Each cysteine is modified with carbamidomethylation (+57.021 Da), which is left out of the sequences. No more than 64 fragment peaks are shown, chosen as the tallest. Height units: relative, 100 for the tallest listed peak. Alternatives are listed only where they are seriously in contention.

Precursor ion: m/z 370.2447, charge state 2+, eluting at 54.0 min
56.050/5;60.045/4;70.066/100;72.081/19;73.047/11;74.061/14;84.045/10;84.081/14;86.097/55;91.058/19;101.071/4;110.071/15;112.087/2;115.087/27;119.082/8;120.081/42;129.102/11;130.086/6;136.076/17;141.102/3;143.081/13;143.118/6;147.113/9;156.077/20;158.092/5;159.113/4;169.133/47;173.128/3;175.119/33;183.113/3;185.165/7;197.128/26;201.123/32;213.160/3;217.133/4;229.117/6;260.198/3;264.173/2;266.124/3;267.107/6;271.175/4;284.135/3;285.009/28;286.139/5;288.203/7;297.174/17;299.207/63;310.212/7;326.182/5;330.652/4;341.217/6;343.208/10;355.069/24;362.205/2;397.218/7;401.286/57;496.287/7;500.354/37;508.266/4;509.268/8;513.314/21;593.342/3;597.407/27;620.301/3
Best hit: AAPVLLR
Est. probability: 99%
Theoretical neutral mass: 738.4752 Da; Matched intensity: 55%; Cleavages seen: 5 of 6; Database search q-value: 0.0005; Protein: Vitamin K epoxide reductase complex subunit 1-like protein 1 (Vkorc1l1, Q6TEK5); Protein positions: 2-8; Species: Mus musculus; Observed mass: 738.475 Da
Marked peaks: [(175.119, "y1"), (288.203, "y2"), (401.286, "y3"), (500.354, "y4"), (597.407, "y5"), (299.207, "y5++"), (143.081, "b2"), (158.092, "y1-NH3"), (271.175, "y2-NH3"), (115.087, "a2"), (169.133, "PV-CO internal"), (185.165, "VL-CO internal"), (197.128, "PV internal"), (213.160, "VL internal"), (310.212, "PVL internal"), (70.066, "immonium P"), (72.081, "immonium V"), (86.097, "immonium L/I"), (112.087, "immonium R-NH3")]

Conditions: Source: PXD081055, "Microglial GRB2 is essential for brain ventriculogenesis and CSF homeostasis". The sample was obtained from Mus musculus. Sample details: material: whole brain; genotype: wild type (Grb2 fl/fl control). The digestion used trypsin. These are HCD spectra acquired on Q Exactive Plus.